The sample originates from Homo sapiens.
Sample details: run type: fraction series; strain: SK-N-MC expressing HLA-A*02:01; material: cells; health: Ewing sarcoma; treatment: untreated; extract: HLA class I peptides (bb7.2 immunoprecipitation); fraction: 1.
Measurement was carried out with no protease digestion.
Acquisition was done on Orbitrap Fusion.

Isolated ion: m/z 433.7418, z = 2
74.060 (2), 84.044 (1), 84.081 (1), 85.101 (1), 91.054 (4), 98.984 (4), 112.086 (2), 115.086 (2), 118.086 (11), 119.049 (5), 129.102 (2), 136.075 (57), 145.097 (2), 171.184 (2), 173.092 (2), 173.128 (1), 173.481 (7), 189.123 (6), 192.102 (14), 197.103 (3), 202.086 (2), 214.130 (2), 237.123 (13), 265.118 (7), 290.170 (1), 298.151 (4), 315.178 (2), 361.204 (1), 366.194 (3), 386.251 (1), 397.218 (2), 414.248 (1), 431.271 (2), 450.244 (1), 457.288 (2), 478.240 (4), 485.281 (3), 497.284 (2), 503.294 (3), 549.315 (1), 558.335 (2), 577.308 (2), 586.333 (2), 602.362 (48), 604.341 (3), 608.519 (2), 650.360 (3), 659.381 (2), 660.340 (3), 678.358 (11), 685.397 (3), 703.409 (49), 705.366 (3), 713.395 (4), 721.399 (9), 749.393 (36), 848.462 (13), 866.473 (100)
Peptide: YTGRVTAV (99%)
Modified residues: none
Molecular formula: C38H63N11O12
Theoretical neutral mass: 865.4658 Da
Error: +3.8 ppm
Bonds covered: 6 of 7
From protein: ATPase MORC2 (MORC2, Q9Y6X9)
Position in protein: 808-815
Species: Homo sapiens
Order not fixed by the main ion series: G3-R4
Peak annotations:
y1 +V: 118.086
y2 +A: 189.123
y3 +T: 290.170
y6 +GRV: 602.362
y7 +T: 703.409
b2 +YT: 265.118
b4 +GR: 478.240
b5 +V: 577.308
b6 +T: 678.358
b7 +A: 749.393
y7-H2O: 685.397
b6-H2O: 660.340
b7-H2O(2+): 366.194
a2: 237.123
a4: 450.244
a5: 549.315
a6: 650.360
a7: 721.399
precursor: 866.473
internal TA-CO: 145.097
internal TA: 173.092
internal GR: 214.130
internal TGR: 315.178
internal TGRV: 414.248
T immonium: 74.060
R-NH3 immonium: 112.086
Y immonium: 136.075